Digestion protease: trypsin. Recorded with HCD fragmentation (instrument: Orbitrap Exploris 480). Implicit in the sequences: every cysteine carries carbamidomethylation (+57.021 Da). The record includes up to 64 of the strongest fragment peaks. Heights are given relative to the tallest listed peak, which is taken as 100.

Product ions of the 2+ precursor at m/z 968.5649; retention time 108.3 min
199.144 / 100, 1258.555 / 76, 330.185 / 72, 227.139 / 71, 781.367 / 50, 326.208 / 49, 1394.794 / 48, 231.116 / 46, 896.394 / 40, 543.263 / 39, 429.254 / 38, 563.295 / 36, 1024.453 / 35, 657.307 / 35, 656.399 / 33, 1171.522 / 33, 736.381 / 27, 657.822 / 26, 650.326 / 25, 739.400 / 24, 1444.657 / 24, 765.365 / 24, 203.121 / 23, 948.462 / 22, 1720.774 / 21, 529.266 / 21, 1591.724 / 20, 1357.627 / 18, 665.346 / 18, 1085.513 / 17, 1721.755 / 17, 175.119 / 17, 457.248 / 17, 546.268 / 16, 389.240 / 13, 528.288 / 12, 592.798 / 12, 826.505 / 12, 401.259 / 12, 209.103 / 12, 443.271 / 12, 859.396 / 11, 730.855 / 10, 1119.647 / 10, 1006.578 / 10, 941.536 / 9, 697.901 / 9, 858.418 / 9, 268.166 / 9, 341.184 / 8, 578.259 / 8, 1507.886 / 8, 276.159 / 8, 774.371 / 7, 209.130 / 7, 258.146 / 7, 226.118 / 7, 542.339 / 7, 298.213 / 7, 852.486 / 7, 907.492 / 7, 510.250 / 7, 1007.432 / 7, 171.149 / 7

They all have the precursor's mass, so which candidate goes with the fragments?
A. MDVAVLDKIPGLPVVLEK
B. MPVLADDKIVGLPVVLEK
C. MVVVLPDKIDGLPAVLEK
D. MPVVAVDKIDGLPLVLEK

Answer: C
Ion types: b and y; matched: 2 for A, 2 for B, 12 for C and 3 for D.

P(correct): 0.99
Assigned peaks:
- 330.185: b3
- 1394.794: y13
- 231.116: b2
- 429.254: b4
- 656.399: y6
- 203.121: a2
- 389.240: y3
- 826.505: y8
- 401.259: a4
- 941.536: y9
- 697.901: y13 2+
- 268.166: int(GLP)
- 341.184: int(PDK)
- 1507.886: y14
- 276.159: y2
- 258.146: y2-H2O
- 542.339: b5
- 298.213: int(VVV)